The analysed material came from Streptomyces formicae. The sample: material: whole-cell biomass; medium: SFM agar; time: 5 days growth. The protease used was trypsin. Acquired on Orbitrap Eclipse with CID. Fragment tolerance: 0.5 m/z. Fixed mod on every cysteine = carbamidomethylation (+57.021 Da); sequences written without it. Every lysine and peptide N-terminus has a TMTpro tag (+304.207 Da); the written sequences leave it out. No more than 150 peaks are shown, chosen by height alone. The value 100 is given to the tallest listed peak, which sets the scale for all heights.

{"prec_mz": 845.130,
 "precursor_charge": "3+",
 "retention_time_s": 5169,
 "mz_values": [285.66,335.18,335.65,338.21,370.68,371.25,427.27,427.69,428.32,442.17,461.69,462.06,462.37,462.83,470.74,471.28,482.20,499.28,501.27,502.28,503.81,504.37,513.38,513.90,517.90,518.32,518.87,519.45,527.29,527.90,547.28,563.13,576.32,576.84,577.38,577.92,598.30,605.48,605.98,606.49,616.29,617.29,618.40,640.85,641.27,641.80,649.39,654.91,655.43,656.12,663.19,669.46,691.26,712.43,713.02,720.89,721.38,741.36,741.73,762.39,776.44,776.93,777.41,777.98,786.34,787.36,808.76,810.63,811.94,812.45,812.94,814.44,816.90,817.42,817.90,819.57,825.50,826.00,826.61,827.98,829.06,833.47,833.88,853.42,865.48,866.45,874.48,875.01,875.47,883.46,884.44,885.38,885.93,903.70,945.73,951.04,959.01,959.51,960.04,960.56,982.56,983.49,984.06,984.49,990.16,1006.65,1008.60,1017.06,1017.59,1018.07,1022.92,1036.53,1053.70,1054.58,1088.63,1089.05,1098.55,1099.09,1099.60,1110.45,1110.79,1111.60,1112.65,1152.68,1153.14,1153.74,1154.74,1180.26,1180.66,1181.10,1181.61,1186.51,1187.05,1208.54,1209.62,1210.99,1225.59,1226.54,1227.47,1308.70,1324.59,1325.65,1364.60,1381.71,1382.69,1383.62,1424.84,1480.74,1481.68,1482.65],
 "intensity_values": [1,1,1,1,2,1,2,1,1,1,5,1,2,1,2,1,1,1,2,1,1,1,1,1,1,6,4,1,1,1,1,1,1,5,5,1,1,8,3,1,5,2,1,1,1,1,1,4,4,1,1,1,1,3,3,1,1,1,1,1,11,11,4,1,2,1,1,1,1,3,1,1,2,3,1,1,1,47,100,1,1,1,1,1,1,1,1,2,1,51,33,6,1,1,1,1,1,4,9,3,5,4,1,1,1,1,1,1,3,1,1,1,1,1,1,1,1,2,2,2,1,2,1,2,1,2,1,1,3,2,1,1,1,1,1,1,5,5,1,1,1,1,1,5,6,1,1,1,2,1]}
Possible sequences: {"HQVALSIVGVDQVPGLDYYR": "99%"}
Molecular formula: C109[13C]7H182N28[15N]2O33; Calculated monoisotopic mass: 2532.3661 Da; Intensity explained: 42%; Backbone bonds with an ion: 9 of 19; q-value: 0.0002; Source protein: Putative secreted protein (KY5_0672, A0A291Q1S5)
What each peak is:
ion	m/z
y7	883.46
b13^2	826.00
y7 iso1	884.44
b12^2	776.93
b16^2	960.04
b9^2	605.48
b8^2	576.84
y10	1225.59
y4	616.29
y12	1381.71
y10 iso1	1226.54
b10^2	654.91
b18^2	1099.09
b5^2	427.27
y3	501.27
y4 iso1	617.29
y3 iso1	502.28